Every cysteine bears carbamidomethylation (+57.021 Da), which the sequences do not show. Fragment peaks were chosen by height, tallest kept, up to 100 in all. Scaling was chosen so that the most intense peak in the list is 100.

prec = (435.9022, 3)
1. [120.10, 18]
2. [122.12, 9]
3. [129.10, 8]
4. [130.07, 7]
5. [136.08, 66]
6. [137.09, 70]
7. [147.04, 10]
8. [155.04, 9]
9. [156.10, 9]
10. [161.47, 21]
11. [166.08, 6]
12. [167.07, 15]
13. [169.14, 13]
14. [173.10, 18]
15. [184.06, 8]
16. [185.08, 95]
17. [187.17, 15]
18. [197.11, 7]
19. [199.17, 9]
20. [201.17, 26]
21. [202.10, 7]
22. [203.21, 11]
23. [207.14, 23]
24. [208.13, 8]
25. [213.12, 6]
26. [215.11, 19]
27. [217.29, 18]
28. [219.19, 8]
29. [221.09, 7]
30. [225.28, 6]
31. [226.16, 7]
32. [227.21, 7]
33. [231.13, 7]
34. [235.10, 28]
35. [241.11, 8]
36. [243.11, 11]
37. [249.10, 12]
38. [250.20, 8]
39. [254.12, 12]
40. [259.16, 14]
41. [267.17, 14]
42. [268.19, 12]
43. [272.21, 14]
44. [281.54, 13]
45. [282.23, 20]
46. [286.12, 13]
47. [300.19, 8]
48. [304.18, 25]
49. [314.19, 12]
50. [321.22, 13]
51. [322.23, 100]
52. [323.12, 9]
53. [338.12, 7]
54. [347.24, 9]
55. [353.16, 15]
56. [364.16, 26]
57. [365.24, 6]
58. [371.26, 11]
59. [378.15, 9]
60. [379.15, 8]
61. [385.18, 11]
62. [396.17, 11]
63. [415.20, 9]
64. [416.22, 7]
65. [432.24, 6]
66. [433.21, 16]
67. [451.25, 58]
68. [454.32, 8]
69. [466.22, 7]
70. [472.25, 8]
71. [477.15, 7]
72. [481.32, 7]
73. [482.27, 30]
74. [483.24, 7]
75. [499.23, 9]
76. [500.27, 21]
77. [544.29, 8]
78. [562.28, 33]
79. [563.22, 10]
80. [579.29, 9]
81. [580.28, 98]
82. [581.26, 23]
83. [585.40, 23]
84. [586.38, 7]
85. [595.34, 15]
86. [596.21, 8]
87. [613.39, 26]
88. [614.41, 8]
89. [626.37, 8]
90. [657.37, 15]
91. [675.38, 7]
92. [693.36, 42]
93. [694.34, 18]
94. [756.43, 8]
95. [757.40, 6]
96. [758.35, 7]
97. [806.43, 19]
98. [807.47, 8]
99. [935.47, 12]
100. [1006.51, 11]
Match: K[Label:13C(6)15N(2)]YAELLEEHR[Label:13C(6)15N(4)] - 0.99
Monoisotopic mass: 1304.6844 Da
Mass error: +0.3 ppm
Matched intensity: 50%
Cleavages seen: 9 of 9
Protein match: Alpha-taxilin (TXLNA, P40222)
Location: 195-204
Species: Homo sapiens
Order not fixed by the main ion series: none
Peak assignments: 322.23 [y2], 580.28 [y4], 185.08 [y1], 136.08 [Imm-Y], 451.25 [y3], 693.36 [y5], 562.28 [y4-H2O], 482.27 [b4-H2O], 613.39 [b5], 304.18 [y2-H2O], 585.40 [y9(2+)], 581.26 [y4 M+1], 500.27 [b4], 282.23 [b2-H2O], 806.43 [y6], 694.34 [y5 M+1], 433.21 [y3-H2O], 595.34 [b5-H2O], 272.21 [a2], 935.47 [y7], 1006.51 [y8], 371.26 [b3], 347.24 [y5(2+)], 472.25 [a4], 300.19 [b2], 807.47 [y6 M+1], 614.41 [b5 M+1], 596.21 [b5-H2O M+1], 675.38 [y5-H2O]

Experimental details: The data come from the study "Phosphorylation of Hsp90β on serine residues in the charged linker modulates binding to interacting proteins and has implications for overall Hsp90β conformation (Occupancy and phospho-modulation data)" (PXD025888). Sample organism: Homo sapiens. Spectra from Orbitrap Fusion. Fragments were measured at unit resolution, so match them within 0.5 m/z.